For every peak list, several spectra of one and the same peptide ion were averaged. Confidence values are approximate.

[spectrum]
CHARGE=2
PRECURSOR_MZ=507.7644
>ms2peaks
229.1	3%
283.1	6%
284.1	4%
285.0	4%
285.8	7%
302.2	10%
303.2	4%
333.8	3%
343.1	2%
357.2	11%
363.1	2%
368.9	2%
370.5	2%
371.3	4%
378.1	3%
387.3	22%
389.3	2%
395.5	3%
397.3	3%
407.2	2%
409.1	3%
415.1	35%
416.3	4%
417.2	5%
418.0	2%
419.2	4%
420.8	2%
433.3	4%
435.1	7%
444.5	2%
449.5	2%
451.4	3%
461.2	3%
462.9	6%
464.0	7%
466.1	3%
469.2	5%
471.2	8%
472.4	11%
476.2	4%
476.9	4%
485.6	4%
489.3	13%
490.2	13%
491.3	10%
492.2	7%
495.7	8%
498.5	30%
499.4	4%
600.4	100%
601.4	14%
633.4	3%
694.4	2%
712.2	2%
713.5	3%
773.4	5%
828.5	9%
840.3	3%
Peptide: GEDIPSIQR
Confidence: almost certain, 99%
Calculated mass: 1013.5142 Da; Protein match: Hydroxamate-type ferrichrome siderophore peptide synthetase (sib1, Q9P7T1); Organism: Schizosaccharomyces pombe
Matched peaks: b3 302.2 | y6++ 357.2 | a4 387.3 | b4-H2O 397.3 | b4 or y7++ 415.1 | precursor-H2O++ 498.5 | y5 600.4 | y5 isotope 601.4 | b7-H2O 694.4 | y6 713.5 | y7 828.5 | b8 840.3

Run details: The sample derives from Schizosaccharomyces pombe. How were the ions fragmented? By CID. Fragment masses are of low resolution, good to about 0.5 m/z.